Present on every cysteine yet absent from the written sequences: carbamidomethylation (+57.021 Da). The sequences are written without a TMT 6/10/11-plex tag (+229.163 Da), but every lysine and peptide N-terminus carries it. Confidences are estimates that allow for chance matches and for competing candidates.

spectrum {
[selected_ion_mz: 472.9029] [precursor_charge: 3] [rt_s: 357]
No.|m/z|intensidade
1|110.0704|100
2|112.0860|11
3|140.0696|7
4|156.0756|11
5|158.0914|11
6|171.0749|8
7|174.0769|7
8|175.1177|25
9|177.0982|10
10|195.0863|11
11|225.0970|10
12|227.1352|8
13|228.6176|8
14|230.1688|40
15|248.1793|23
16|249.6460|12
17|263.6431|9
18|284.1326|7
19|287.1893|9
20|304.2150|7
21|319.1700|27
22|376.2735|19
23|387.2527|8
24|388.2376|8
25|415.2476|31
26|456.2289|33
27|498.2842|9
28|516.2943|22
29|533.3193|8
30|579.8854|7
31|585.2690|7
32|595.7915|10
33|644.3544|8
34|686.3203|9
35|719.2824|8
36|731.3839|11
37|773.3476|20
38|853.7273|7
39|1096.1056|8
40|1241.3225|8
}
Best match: GQTQSTEHSGR
Confidence in the match: very high
Mods: only the fixed ones | Molecular formula: C53[13C]4H94N19[15N]O22 | Precursor mass error: -6.2 ppm | Share of listed intensity explained: 68% | Bond coverage: 9 of 10 | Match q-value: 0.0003 | Residues whose order the peaks leave open: S9-G10
Ion assignments:
- Imm-H, 110.0704
- Imm-R-NH3, 112.0860
- y1-NH3, 158.0914
- y1, 175.1177
- internal HS, 225.0970
- y4++, 228.6176
- whole tag, 230.1688
- y5-H2O++, 284.1326
- b1, 287.1893
- y3, 319.1700
- a2, 387.2527
- b2, 415.2476
- y4, 456.2289
- b3-H2O, 498.2842
- b3, 516.2943
- y5, 585.2690
- b4, 644.3544
- y6, 686.3203
- b5, 731.3839
- y7, 773.3476

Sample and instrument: The protein sample was treated with trypsin for digestion. Dissociation method: HCD.